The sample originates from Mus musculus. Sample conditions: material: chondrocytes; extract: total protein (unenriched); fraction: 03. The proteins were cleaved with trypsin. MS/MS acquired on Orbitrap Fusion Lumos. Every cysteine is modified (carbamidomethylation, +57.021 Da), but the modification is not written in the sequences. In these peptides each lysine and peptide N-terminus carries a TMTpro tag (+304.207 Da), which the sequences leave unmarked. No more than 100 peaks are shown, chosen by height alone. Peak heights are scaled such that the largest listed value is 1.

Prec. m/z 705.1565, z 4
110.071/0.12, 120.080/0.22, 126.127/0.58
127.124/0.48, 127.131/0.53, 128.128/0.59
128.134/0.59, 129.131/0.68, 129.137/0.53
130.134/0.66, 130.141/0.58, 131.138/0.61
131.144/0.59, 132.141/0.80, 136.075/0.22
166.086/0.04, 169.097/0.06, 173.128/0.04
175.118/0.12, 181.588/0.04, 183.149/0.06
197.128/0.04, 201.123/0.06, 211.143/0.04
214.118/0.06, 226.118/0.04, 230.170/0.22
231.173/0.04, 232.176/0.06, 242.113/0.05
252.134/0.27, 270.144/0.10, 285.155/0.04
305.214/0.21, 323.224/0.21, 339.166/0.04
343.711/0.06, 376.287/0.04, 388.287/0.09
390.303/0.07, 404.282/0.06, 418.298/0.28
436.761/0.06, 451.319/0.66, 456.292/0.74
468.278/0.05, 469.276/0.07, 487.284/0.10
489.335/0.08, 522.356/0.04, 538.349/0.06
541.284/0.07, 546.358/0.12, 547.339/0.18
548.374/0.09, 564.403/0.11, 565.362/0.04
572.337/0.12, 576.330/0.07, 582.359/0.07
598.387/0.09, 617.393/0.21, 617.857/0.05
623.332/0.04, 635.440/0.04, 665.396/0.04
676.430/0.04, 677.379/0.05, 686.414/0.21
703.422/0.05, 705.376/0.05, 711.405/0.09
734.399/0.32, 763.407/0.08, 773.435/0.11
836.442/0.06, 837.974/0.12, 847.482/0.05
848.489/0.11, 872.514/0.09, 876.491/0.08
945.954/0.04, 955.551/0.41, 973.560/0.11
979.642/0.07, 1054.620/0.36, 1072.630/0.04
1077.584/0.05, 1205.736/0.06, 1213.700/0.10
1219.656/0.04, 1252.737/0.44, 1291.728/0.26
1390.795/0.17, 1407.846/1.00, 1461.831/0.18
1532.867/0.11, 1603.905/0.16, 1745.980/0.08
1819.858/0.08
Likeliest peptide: LAGASPATVAAAAAVGSGSKDPLAR
Probability: 99%
Runners-up: none
Modifications: only the fixed ones
Backbone bonds with an ion: 16 of 24
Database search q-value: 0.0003
Species: Mus musculus
Neutral mass: 2816.597 Da
Order taken from the database: S5-A7, S17-D21, P22-A24
Peak assignments:
175.118  y_1
456.292  y_4
617.857  y_9(2+)
1291.728  y_10
1390.795  y_11
1461.831  y_12
1532.867  y_13
1603.905  y_14
837.974  y_15(2+)
1745.980  y_16
418.298  b_1
489.335  b_2
546.358  b_3
617.393  b_4
872.514  b_7
973.560  b_8
1072.630  b_9
686.414  b_5-18
955.551  b_8-18
1054.620  b_9-18
390.303  a_1
214.118  internal AAA
252.134  internal PAT-18
270.144  internal PAT
285.155  internal AAAA
305.214  cleaved tag
126.127  tag reporter
127.124  tag reporter
127.131  tag reporter
128.128  tag reporter
128.134  tag reporter
129.131  tag reporter
129.137  tag reporter
130.134  tag reporter
130.141  tag reporter
131.138  tag reporter
131.144  tag reporter
132.141  tag reporter